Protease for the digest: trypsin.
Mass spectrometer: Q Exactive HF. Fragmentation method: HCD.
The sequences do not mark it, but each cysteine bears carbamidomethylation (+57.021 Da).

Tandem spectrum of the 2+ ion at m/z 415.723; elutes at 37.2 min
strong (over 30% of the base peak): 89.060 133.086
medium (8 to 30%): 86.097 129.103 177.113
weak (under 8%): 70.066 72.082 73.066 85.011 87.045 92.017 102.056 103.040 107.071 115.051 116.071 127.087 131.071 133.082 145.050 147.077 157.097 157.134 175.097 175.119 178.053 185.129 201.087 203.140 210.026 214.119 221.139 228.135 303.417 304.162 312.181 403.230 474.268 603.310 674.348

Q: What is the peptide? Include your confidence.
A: (carb)-LAEAVER
Probability correct: 90%
Could also be: none

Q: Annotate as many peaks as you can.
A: {"175.12": "y1", "304.16": "y2", "403.23": "y3", "474.27": "y4", "603.31": "y5", "674.35": "y6", "157.10": "b1", "228.14": "b2", "129.10": "a1", "72.08": "V immonium", "86.10": "L/I immonium", "102.06": "E immonium"}

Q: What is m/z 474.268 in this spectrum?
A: The identity of the m/z 474.268 peak is y4: the last 4 residues (AVER), charge 1+.

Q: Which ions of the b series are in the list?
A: b1 and b2.